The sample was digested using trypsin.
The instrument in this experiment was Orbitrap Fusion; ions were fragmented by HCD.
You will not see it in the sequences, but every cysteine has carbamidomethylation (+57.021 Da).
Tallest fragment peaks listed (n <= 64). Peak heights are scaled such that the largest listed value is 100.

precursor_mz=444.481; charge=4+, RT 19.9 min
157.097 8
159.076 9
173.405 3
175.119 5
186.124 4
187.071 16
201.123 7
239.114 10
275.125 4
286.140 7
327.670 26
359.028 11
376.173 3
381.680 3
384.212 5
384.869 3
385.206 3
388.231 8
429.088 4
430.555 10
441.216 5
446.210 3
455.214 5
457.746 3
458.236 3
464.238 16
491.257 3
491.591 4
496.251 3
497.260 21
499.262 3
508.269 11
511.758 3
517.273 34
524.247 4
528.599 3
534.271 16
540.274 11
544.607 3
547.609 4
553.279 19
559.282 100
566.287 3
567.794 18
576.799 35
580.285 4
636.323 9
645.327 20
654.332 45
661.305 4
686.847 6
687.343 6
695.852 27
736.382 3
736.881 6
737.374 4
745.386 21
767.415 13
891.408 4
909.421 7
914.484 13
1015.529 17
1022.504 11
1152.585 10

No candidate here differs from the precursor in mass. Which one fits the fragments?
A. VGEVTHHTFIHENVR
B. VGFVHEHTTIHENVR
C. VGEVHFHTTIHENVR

Answer: A
Ion matches (b and y): 26 for A, 15 for B and 17 for C.

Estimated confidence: high, 99%
Peak annotations: {"y1": 175.119, "y3": 388.231, "y4": 517.273, "y5": 654.332, "y5^2+": 327.670, "y6": 767.415, "y6^2+": 384.212, "y7": 914.484, "y7^2+": 457.746, "y8": 1015.529, "y8^2+": 508.269, "y9": 1152.585, "y9^2+": 576.799, "y9^3+": 384.869, "y10^2+": 645.327, "y10^3+": 430.555, "y11^2+": 695.852, "y11^3+": 464.238, "y12^2+": 745.386, "y12^3+": 497.260, "y13^3+": 540.274, "y14^3+": 559.282, "b2": 157.097, "b3": 286.140, "b4": 385.206, "b14^3+": 534.271, "y4-H2O": 499.262, "y5-H2O": 636.323, "y9-H2O^2+": 567.794, "y11-H2O^2+": 686.847, "y11-NH3^2+": 687.343, "y12-H2O^2+": 736.382, "int. GE-CO": 159.076, "int. GE": 187.071, "int. VT": 201.123, "int. TH": 239.114, "int. HH": 275.125, "int. THH": 376.173, "y12-H2O^2+ iso1": 736.881}